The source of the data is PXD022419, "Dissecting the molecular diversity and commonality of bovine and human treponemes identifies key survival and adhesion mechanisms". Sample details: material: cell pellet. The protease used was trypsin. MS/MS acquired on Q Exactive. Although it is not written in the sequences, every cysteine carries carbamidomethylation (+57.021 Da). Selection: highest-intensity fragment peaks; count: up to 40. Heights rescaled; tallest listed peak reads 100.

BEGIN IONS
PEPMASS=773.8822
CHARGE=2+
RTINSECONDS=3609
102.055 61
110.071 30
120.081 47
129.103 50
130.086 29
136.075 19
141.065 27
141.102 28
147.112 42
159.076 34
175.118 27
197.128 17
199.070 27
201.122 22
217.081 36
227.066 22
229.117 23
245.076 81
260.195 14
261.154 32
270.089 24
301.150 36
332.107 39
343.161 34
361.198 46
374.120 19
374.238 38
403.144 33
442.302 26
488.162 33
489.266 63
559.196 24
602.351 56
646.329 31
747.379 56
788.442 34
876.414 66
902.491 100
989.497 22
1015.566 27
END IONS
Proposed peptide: ASEDEINSVIDNIK - very strong, 99%
Mods: none
Chemical formula: C64H107N17O27
Monoisotopic mass: 1545.7522 Da
Error: -1.5 ppm
Matched intensity: 50%
Cleavages seen: 10 of 13
Protein: mRNA interferase (HMPREF9195_01669, A0AA87TEN8)
Protein positions: 95-108
Measured neutral mass: 1545.750 Da
Order not fixed by the main ion series: A1-S2, E3-D4, S8-V9
Fragment ions: imm. E = 102.055; y1-18 = 129.103; y1-17 = 130.086; b2-18 = 141.065; y1 = 147.112; b2 = 159.076; y2 = 260.195; int(NSV) = 301.150; int(SED) = 332.107; int(IDN) = 343.161; int(EDE) = 374.120; y3 = 374.238; b4 = 403.144; y4 = 489.266; y5 = 602.351; y7 = 788.442; y8 = 902.491; y9 = 1015.566